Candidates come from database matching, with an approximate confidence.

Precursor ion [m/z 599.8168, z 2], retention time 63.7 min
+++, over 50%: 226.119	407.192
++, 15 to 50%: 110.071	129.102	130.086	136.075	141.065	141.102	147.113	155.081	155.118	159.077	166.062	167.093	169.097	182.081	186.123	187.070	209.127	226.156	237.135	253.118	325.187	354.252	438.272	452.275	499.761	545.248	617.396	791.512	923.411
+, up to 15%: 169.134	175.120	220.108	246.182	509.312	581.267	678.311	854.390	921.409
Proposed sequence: SLH[+57.0215]DALC[+57.0215]VVK
Reliability: 25%
Competing matches: SLHD[+57.0215]ALC[+57.0215]VVK - 10%
Too few site-determining ions to place the modification firmly.
Fragment assignments (first sequence): 147.113 y1, 246.182 y2, 499.761 y8²⁺, 581.267 b5, 854.390 b7, 129.102 y1-H2O, 130.086 y1-NH3, 110.071 H immonium

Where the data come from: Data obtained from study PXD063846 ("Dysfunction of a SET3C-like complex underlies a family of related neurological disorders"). The specimen is from Mus musculus. Sample details: strain: Flp-In T-REx 293; material: cells; genotype: TBLR1 knockout; treatment: bait: wild-type TBLR1-mCherry. Proteins were cut into peptides with trypsin. MS2 fragmentation method: HCD.